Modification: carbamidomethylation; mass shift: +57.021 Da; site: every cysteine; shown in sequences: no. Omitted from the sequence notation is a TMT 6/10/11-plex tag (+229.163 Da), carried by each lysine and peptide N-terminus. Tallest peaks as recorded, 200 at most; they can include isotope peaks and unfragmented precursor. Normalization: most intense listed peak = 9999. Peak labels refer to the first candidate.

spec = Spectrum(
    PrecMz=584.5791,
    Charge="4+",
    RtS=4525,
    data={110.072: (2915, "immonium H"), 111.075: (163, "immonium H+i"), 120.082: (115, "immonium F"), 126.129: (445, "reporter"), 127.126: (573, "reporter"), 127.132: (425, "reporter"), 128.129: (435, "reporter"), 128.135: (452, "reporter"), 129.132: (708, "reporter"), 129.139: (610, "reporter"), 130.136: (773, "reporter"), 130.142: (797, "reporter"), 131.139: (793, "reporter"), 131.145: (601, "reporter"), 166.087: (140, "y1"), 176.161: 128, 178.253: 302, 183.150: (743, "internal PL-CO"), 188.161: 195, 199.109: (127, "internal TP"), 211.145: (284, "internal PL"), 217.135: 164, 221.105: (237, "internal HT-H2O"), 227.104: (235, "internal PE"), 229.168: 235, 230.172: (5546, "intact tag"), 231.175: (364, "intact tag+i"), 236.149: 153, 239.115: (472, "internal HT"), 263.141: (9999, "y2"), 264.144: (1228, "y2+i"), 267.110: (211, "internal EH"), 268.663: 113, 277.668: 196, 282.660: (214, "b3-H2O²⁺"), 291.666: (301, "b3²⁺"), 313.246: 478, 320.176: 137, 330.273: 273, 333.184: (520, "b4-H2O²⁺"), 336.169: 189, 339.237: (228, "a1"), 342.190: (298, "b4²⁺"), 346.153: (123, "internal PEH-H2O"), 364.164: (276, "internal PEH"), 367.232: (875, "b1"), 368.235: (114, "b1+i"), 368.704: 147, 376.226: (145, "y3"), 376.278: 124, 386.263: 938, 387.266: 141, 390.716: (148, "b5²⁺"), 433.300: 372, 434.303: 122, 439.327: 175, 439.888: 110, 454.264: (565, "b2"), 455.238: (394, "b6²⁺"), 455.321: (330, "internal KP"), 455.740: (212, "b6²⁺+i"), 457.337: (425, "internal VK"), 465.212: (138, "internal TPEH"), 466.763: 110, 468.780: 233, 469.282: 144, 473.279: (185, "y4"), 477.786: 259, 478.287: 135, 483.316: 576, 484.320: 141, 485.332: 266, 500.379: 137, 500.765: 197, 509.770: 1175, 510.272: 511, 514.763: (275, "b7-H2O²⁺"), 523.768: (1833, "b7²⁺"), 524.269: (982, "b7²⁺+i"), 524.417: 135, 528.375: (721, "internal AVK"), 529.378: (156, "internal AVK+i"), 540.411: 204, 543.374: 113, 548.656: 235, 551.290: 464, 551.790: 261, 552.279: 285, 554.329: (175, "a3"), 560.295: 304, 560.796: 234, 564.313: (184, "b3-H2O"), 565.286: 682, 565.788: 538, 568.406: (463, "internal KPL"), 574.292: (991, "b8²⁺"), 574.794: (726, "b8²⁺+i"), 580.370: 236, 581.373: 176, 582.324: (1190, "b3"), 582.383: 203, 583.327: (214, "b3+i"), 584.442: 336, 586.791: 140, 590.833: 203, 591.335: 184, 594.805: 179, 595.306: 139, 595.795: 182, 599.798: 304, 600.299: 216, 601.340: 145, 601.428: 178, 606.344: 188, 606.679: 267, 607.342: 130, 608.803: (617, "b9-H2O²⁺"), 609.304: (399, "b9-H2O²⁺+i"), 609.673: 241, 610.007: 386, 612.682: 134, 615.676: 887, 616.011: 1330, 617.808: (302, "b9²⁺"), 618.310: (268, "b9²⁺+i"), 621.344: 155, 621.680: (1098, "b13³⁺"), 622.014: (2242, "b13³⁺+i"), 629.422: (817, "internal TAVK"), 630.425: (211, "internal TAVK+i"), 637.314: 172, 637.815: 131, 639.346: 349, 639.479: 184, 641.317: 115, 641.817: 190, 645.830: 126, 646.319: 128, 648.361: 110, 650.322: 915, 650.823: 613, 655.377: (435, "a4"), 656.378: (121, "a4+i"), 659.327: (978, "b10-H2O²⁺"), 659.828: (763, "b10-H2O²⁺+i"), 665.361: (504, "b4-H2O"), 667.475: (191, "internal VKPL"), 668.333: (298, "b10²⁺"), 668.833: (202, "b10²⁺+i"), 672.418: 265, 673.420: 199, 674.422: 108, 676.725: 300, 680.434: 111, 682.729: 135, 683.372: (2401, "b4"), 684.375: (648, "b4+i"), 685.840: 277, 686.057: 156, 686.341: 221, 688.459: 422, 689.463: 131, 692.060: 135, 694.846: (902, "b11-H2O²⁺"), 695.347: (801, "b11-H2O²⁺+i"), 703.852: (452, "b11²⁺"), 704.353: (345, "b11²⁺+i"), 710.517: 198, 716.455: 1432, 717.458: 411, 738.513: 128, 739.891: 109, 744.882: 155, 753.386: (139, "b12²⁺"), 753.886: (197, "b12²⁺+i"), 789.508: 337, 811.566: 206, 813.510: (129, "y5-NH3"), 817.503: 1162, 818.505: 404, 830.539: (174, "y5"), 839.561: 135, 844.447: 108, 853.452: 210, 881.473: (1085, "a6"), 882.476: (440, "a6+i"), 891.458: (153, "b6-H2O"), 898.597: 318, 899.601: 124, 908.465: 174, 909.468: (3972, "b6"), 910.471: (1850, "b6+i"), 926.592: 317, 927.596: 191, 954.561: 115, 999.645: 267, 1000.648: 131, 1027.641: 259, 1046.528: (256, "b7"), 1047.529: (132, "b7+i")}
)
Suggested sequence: HSQTPEHTSTAVKPLPF
ID confidence: 0.99
Not ruled out: none in contention
Elemental formula: C100[13C]8H169N25[15N]2O30
Theoretical neutral mass: 2334.2738 Da
Precursor error: +5.8 ppm
Intensity explained: 68%
Order not shown by the fragments: none

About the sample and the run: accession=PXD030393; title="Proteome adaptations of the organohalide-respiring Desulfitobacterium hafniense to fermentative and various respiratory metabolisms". The specimen is from Desulfitobacterium hafniense DCB-2. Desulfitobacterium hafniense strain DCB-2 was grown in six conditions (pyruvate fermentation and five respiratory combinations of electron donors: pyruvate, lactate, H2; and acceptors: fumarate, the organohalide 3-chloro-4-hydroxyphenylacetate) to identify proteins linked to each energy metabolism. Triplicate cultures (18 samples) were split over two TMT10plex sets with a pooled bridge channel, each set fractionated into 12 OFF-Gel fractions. The sample: strain: DCB-2; material: cells; extract: OFF-Gel peptide fraction; fraction: 09. Digestion protease: trypsin. MS/MS on Orbitrap Fusion Lumos, fragmentation by HCD.